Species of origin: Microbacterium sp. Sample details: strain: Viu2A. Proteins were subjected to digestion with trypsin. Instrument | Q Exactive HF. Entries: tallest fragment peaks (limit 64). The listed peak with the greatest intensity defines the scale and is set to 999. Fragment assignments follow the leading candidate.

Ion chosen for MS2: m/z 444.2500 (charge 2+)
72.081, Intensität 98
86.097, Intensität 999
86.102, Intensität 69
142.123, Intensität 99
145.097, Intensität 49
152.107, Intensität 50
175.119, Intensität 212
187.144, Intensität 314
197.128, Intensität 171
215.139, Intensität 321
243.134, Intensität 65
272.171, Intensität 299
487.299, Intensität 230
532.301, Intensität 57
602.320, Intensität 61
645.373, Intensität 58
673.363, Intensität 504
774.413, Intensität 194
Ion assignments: y1 at 175.12; y4 at 487.30; y6 at 673.36; y7 at 774.41; b2 at 215.14; b2-18 at 197.13; a2 at 187.14; immonium L/I at 86.10
Putative IDs:
1. LTADLQAR (0.99)
Modified residues: none
Molecular formula: C37H66N12O13
Matched intensity: 76%
Bonds covered: 4 of 7
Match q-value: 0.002
Measured neutral mass: 886.485 Da
Order taken from the database: A3-D4, L5-A7